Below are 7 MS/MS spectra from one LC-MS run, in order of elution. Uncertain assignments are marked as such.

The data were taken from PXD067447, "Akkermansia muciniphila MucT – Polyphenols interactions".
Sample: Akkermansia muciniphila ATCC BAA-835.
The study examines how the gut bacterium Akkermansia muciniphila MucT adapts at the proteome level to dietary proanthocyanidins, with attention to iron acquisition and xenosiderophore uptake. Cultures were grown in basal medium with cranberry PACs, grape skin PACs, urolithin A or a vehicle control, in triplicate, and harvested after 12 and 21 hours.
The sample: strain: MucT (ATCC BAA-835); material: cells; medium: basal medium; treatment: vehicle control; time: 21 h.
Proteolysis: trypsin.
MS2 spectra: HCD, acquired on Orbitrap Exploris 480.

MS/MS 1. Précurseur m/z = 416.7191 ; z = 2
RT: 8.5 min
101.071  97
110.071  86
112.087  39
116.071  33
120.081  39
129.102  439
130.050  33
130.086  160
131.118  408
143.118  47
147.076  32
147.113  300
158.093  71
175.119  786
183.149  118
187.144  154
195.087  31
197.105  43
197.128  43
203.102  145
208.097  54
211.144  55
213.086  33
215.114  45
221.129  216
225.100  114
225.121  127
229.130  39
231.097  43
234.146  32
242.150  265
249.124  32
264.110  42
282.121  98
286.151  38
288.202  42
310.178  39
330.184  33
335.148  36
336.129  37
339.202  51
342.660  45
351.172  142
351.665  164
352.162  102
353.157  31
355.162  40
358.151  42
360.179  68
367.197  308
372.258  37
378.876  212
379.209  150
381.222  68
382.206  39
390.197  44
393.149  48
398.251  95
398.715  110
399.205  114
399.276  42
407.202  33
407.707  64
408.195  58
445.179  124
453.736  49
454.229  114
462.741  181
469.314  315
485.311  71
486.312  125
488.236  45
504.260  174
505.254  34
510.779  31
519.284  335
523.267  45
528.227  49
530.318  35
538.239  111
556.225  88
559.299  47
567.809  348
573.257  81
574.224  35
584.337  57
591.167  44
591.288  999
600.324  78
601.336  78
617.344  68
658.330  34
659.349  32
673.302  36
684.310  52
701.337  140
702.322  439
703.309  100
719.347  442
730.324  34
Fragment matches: 147.113 y1 +K, 310.178 y2 +Y, 367.197 y3 +G, 504.260 y4 +H, 591.288 y5 +S, 719.347 y6 +Q, 360.179 y6^2, 242.150 b2 +LQ, 523.267 b5 +SHG, 129.102 y1-18, 130.086 y1-17, 701.337 y6-18, 702.322 y6-17, 351.172 y6-18^2, 351.665 y6-17^2, 225.121 b2-17, 505.254 b5-18, 264.110 SHG-18 internal, 282.121 SHG internal, 335.148 QSH-18 internal, 353.157 QSH internal, 358.151 HGY internal, 101.071 imm Q, 110.071 imm H
ID: LQSHGYK
Probability correct: 99%
Modified residues: none | Chemical formula: C37H57N11O11 | Matched intensity: 40% | Protein's organism: Akkermansia muciniphila

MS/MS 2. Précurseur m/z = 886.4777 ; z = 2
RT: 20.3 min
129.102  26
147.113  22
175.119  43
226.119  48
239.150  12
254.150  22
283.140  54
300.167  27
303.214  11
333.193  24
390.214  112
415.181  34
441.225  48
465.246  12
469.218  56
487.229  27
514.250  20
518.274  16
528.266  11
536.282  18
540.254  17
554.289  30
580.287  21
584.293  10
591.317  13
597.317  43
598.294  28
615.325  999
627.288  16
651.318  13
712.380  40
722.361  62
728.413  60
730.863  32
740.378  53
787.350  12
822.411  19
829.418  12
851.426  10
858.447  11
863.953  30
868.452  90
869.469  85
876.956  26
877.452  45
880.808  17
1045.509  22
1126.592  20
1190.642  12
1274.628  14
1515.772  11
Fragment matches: 175.119 y1 +R, 1045.509 y10, 1274.628 y13 +GTA, 1515.772 y16 +GAL, 300.167 y3-17, 514.250 y10-18^2, 239.150 b2-17, 518.274 b11-18^2, 554.289 b12-17^2, 876.956 parent-18^2, 877.452 parent-17^2
ID: VRGALGTAPETAAQMAAR as its M+1 isotope
Probability correct: 60%

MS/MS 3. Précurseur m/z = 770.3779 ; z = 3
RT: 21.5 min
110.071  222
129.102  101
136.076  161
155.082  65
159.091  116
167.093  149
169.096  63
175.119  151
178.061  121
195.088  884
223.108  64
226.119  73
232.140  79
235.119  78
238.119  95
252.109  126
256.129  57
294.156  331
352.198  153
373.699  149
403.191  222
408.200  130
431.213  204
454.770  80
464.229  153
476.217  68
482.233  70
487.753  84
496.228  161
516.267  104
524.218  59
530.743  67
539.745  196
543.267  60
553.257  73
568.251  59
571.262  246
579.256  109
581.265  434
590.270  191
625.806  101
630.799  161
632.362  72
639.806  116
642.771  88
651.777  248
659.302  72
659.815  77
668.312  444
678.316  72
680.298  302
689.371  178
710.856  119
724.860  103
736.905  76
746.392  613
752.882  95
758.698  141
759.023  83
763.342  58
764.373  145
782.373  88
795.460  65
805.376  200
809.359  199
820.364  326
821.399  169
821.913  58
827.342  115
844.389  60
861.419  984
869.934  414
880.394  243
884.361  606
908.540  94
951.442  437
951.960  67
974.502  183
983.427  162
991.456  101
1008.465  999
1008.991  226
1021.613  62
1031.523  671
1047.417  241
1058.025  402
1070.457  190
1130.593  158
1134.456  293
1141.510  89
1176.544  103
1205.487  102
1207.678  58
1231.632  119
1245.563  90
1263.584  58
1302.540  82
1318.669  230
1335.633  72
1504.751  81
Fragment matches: 175.119 y1 +R, 689.371 y8, 746.392 y9 +G, 373.699 y9^2, 861.419 y10 +N(deam), 431.213 y10^2, 974.502 y11 +L, 487.753 y11^2, 1031.523 y12 +G, 516.267 y12^2, 1130.593 y13 +V, 1231.632 y14 +T, 1318.669 y15 +S, 1504.751 y16 +W, 752.882 y16^2, 821.399 y17^2 +H, 869.934 y18^2 +P, 1058.025 y21^2 +VNY, 195.088 b2 +GH, 294.156 b3 +V, 408.200 b4 +N, 571.262 b5 +Y, 668.312 b6 +P, 805.376 b7 +H, 403.191 b7^2, 991.456 b8 +W, 496.228 b8^2, 539.745 b9^2 +S, 590.270 b10^2 +T, 639.806 b11^2 +V, 1335.633 b12 +G, 724.860 b13^2 +L, 782.373 b14^2 +N(deam), 844.389 y10-17, 553.257 b5-18, 530.743 b9-18^2, 581.265 b10-18^2, 630.799 b11-18^2, 659.302 b12-18^2, 167.093 a2, 543.267 a5, 764.373 parent-18^3, 235.119 PH internal, 110.071 imm H, 136.076 imm Y, 159.091 imm W
ID: GHVNYPHWSTVGLN(deam)GGGGGTGKR
Probability correct: 99%
Modified residues: deamidation on N14 | Chemical formula: C100H149N33O31 | Matched intensity: 56% | Protein's organism: Akkermansia muciniphila

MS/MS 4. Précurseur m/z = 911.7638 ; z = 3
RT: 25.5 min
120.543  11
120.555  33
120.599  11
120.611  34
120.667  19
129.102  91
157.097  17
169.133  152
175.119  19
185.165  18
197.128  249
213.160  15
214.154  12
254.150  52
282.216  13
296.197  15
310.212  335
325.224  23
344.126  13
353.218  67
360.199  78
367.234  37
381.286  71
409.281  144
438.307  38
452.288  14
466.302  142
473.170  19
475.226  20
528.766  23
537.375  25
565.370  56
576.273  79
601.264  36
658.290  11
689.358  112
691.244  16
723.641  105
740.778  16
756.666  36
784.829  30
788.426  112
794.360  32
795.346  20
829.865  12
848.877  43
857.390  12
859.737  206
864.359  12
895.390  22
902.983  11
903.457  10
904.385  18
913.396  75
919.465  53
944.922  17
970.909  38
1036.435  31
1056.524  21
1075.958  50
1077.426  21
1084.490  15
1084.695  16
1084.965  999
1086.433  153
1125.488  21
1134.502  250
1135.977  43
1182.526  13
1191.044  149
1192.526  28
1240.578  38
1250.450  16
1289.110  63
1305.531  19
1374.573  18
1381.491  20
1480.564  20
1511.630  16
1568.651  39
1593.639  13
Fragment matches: nothing assigned
ID: no peptide assigned

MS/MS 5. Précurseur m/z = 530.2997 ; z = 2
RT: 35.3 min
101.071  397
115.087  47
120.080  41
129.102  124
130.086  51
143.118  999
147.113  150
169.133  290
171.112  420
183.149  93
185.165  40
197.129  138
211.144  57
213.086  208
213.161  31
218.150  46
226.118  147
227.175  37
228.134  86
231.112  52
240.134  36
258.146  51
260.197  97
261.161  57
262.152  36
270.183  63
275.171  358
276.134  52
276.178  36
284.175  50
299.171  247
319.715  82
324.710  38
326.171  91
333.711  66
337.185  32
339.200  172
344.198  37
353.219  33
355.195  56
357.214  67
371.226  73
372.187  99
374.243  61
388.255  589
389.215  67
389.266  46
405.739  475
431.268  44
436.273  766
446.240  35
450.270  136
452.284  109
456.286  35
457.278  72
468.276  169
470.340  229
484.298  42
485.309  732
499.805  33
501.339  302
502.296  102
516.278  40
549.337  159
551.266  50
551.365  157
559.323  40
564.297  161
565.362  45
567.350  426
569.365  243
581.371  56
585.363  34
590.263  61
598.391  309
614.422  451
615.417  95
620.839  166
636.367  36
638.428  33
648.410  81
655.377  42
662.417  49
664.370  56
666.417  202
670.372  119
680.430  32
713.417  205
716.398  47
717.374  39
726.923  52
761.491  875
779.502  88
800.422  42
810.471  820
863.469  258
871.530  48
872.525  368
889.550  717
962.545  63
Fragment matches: 147.113 y1 +K, 260.197 y2 +I, 470.340 y4 +PL, 585.363 y5 +D, 716.398 y6 +M, 863.469 y7 +F, 962.545 y8 +V, 197.129 b2 +PV, 344.198 b3 +F, 590.263 b5 +MD, 129.102 y1-18, 130.086 y1-17, 567.350 y5-18, 284.175 y5-18^2, 169.133 a2, 120.080 imm F
ID: PVFMDPLIK
Probability correct: 90%
Modified residues: none | Chemical formula: C51H82N10O12S | Matched intensity: 13% | Protein's organism: Akkermansia muciniphila

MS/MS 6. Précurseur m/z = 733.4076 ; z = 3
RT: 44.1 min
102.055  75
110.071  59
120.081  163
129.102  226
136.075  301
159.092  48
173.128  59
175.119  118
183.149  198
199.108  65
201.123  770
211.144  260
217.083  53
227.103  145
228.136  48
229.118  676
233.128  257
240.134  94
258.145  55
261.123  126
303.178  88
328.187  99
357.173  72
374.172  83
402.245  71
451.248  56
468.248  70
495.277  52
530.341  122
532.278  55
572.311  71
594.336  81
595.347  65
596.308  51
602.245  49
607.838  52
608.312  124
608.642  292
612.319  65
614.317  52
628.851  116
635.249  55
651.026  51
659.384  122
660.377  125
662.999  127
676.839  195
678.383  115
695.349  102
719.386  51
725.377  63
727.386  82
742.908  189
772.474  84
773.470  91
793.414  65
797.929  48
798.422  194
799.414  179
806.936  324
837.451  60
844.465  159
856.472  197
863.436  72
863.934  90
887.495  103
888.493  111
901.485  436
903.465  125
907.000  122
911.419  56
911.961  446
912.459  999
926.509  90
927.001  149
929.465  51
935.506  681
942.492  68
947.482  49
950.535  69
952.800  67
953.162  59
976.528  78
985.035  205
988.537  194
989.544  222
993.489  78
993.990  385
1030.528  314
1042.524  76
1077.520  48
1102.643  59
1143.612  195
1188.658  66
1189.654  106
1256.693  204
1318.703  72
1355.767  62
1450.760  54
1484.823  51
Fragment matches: 175.119 y1 +R, 532.278 y5, 660.377 y6 +K, 844.465 y8 +PS, 901.485 y9 +G, 451.248 y9^2, 1030.528 y10 +E, 1143.612 y11 +L, 572.311 y11^2, 1256.693 y12 +L, 628.851 y12^2, 1355.767 y13 +V, 678.383 y13^2, 1484.823 y14 +E, 742.908 y14^2, 806.936 y15^2 +Q, 856.472 y16^2 +V, 907.000 y17^2 +T, 935.506 y18^2 +G, 985.035 y19^2 +V, 229.118 b2 +DL, 328.187 b3 +V, 976.528 b19^2, 797.929 y15-18^2, 798.422 y15-17^2, 926.509 y18-18^2, 927.001 y18-17^2, 468.248 b5-18, 201.123 a2, 727.386 parent-17^3, 228.136 VQ internal, 240.134 VGT-18 internal, 258.145 VGT internal, 102.055 imm E
ID: DLVGTVQEVLLEGPSKTNAAR as its M+1 isotope
Probability correct: 90%
Modified residues: none | Chemical formula: C94H161N27O33 | Matched intensity: 43% | Protein's organism: Akkermansia muciniphila

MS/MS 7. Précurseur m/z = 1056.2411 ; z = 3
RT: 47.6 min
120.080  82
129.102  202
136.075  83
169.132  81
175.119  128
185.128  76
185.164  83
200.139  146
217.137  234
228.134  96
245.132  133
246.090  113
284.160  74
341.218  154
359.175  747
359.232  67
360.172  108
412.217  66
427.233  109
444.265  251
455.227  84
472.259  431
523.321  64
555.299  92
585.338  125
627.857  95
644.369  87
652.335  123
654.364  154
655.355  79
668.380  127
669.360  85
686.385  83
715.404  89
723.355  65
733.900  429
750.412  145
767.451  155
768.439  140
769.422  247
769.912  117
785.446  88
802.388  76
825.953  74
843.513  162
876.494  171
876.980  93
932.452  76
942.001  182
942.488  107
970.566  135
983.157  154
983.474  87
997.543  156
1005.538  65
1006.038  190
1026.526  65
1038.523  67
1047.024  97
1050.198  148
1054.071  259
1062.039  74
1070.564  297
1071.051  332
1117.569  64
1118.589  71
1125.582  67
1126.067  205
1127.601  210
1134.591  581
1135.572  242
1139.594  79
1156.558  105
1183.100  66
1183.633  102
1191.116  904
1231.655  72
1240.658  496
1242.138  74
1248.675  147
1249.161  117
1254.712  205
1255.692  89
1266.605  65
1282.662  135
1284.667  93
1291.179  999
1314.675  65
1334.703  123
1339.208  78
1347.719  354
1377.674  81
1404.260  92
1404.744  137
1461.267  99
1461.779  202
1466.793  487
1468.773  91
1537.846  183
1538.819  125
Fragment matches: 175.119 y1 +R, 644.369 y6, 715.404 y7 +A, 843.513 y8 +K, 1254.712 y12, 627.857 y12^2, 1466.793 y14 +PD, 733.900 y14^2, 1537.846 y15 +A, 769.422 y15^2, 825.953 y16^2 +L, 876.494 y17^2 +T, 942.001 y18^2 +M, 1006.038 y19^2 +Q, 1070.564 y20^2 +E, 1134.591 y21^2 +Q, 1191.116 y22^2 +L, 1240.658 y23^2 +V, 1291.179 y24^2 +T, 1347.719 y25^2 +L, 1461.267 y27^2 +NL, 245.132 b2 +IM, 359.175 b3 +N, 472.259 b4 +L, 585.338 b5 +L, 686.385 b6 +T, 785.446 b7 +V, 1404.260 b26^2, 1062.039 y20-17^2, 1125.582 y21-18^2, 1126.067 y21-17^2, 1231.655 y23-18^2, 1282.662 y24-17^2, 1339.208 y25-17^2, 455.227 b4-17, 668.380 b6-18, 669.360 b6-17, 767.451 b7-18, 768.439 b7-17, 217.137 a2, 444.265 a4, 185.128 LA internal, 200.139 AK internal, 228.134 NL internal, 246.090 MN internal, 341.218 NLL internal, 412.217 PDAK internal, 1461.779 y27^2 isotope
ID: IMNLLTVLQEQMTLAPDAKPDKAGVEAIR as its M+1 isotope
Probability correct: 99%
Modified residues: none | Chemical formula: C138H237N37O43S2 | Matched intensity: 65% | Protein's organism: Akkermansia muciniphila